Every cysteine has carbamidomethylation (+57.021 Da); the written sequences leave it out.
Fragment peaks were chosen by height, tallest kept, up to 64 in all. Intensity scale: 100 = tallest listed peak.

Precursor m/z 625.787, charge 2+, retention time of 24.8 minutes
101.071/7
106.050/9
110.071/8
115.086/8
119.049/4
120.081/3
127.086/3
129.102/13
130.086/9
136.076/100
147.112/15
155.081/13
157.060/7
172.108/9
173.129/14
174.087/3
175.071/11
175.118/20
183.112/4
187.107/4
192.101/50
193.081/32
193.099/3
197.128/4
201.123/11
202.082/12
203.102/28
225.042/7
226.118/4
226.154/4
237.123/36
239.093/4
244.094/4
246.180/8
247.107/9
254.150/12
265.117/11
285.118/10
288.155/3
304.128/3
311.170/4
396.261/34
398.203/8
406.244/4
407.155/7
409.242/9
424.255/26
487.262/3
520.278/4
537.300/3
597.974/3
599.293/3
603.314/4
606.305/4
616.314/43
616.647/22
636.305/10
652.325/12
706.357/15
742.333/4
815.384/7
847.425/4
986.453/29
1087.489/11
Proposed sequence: YTGNYDQYVK
Assignment confidence: secure
Modifications: none; Calculated monoisotopic mass: 1249.5615 Da; Backbone bonds with an ion: 8 of 9; Species: Homo sapiens; Observed mass: 1249.559 Da
Assigned peaks:
- 147.112: y1 +K
- 246.180: y2 +V
- 409.242: y3 +Y
- 537.300: y4 +Q
- 652.325: y5 +D
- 815.384: y6 +Y
- 986.453: y8 +GN
- 1087.489: y9 +T
- 265.117: b2 +YT
- 129.102: y1-H2O
- 130.086: y1-NH3
- 520.278: y4-NH3
- 247.107: b2-H2O
- 304.128: b3-H2O
- 237.123: a2
- 407.155: internal YDQ
- 101.071: immonium Q
- 136.076: immonium Y

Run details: Taxonomy: Homo sapiens. Sample conditions: run type: fraction series; strain: MHCC97H; material: cells; health: hepatocellular carcinoma; method: Q Exactive, data-dependent LC-MS/MS. Fragmentation by HCD.